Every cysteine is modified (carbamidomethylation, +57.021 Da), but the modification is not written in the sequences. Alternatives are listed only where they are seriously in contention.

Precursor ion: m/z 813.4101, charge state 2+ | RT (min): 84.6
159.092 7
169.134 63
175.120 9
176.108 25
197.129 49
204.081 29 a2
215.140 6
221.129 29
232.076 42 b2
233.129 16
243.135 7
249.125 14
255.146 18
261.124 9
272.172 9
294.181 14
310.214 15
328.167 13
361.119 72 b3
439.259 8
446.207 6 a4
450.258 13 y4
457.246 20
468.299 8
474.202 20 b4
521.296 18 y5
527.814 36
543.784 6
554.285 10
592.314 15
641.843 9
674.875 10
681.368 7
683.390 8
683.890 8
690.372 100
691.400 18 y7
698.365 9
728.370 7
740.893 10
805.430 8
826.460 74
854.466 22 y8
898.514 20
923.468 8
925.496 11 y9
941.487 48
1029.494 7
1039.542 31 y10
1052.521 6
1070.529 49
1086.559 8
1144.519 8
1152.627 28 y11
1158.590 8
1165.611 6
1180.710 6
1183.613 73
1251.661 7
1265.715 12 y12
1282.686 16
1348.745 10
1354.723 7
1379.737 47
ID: CAELLNAYGIATTTK
ID confidence: 90%
Modified residues: only the fixed ones
Precursor mass error: -4.6 ppm
Matched intensity: 25%
Bonds covered: 9 of 14

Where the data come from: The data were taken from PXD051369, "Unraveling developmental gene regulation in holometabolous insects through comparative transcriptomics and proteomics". The material is from Bombyx mori. Sample conditions: material: whole animal; time: pupa, day 3 post-pupation; stage: pupa. Peptides were produced with trypsin as the protease. MS/MS on Orbitrap Exploris 480, fragmentation by HCD.